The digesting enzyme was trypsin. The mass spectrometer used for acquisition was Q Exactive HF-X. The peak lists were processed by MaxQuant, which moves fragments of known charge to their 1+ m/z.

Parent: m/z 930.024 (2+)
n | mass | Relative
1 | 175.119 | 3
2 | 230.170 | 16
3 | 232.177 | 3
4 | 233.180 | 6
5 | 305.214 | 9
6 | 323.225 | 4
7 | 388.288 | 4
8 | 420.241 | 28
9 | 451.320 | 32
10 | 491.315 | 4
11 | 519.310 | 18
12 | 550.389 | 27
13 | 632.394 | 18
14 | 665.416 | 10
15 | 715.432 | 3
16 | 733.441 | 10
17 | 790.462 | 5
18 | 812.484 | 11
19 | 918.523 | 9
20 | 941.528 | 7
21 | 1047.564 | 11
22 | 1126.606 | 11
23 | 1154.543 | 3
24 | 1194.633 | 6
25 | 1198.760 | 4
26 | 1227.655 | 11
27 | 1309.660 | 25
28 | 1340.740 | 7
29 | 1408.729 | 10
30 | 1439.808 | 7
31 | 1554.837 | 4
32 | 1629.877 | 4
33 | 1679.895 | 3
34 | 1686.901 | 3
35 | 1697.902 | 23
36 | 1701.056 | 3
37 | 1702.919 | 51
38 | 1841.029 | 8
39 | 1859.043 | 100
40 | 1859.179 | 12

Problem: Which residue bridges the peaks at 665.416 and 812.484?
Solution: Delta = 147.068; match: phenylalanine (F) (residue mass 147.068).

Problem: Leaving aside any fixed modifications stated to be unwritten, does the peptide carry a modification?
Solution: Yes. The peptide carries the following: a TMTpro tag on the N-terminus and a TMTpro tag on K11.

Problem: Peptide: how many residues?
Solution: Number of residues: 11.

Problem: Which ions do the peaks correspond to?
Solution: {"305.214": "intact tag", "420.241": "b1", "451.320": "y1", "491.315": "a2", "519.310": "b2", "550.389": "y2", "632.394": "b3", "665.416": "y3", "715.432": "b4-H2O", "733.441": "b4", "790.462": "b5", "812.484": "y4", "918.523": "b6", "941.528": "y5", "1047.564": "b7", "1126.606": "y7", "1194.633": "b8", "1227.655": "y8", "1309.660": "b9", "1340.740": "y9", "1408.729": "b10", "1439.808": "y10", "1859.043": "p"}

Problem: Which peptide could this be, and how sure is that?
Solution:
1. [+304.2071]-DVLTGQEFDVK[+304.2071] (high, 99%)

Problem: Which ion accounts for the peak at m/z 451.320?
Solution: The signal at m/z 451.320 is annotated y1: the last residue (K), charge 1+.

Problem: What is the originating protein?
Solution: Glycerol-3-phosphate dehydrogenase (GPD2, A0A9F5IIL3), residues 272 to 282.